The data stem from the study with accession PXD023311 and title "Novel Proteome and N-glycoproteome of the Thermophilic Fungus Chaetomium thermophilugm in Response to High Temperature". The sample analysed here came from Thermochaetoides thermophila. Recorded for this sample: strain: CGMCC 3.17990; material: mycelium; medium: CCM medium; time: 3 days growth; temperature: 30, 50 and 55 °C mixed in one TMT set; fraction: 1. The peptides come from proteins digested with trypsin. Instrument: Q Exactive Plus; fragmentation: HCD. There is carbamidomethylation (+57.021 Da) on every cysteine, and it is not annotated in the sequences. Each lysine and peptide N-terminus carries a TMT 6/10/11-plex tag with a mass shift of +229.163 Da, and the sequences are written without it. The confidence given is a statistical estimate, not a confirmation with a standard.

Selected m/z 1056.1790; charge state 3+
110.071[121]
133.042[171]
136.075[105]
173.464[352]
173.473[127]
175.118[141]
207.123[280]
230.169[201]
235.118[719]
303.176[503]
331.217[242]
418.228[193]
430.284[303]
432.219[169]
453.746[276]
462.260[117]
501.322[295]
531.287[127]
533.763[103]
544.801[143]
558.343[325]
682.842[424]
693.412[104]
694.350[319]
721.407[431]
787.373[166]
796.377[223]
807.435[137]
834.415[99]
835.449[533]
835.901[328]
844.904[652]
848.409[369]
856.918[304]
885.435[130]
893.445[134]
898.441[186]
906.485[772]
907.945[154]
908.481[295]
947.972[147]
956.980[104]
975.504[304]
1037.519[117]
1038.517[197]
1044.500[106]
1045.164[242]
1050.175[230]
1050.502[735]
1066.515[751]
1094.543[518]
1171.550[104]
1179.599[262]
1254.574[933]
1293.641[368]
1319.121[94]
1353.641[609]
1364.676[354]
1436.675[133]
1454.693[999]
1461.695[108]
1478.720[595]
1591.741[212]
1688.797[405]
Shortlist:
- TVAGYNACINANPHTVCGETIYVEQR 0.99
Molecular formula: C132[13C]4H213N38[15N]O44S2; Monoisotopic mass: 3165.5175 Da; Explained intensity: 85%; Source protein: Uncharacterized protein (CTHT_0025970, G0S697); Protein positions: 444-469; Protein's organism: Chaetomium thermophilum; Neutral mass: 3165.515 Da
Peak assignments:
- 110.071: immonium H
- 133.042: immonium C(cam)
- 136.075: immonium Y
- 175.118: y1
- 207.123: int. PH-CO
- 230.169: tag ion
- 235.118: int. PH
- 303.176: y2
- 331.217: b1
- 430.284: b2
- 432.219: y3
- 501.322: b3
- 531.287: y4
- 558.343: b4
- 693.412: a5
- 694.350: y5
- 721.407: b5
- 787.373: y13-H2O++
- 796.377: y13++
- 807.435: y6
- 835.449: b6
- 835.901: y14-H2O++
- 844.904: y14++
- 848.409: b14-NH3++
- 856.918: b14++
- 898.441: b15-H2O++
- 906.485: b7
- 908.481: y7
- 947.972: b16-H2O++
- 956.980: b16++
- 1037.519: y8
- 1038.517: a8
- 1050.175: p-H2O+++
- 1050.502: p-NH3+++
- 1066.515: b8
- 1094.543: y9
- 1171.550: b20-H2O++
- 1179.599: b9
- 1254.574: y10
- 1293.641: b10
- 1353.641: y11
- 1364.676: b11
- 1436.675: y12-H2O
- 1454.693: y12
- 1461.695: b12-NH3
- 1478.720: b12
- 1591.741: y13
- 1688.797: y14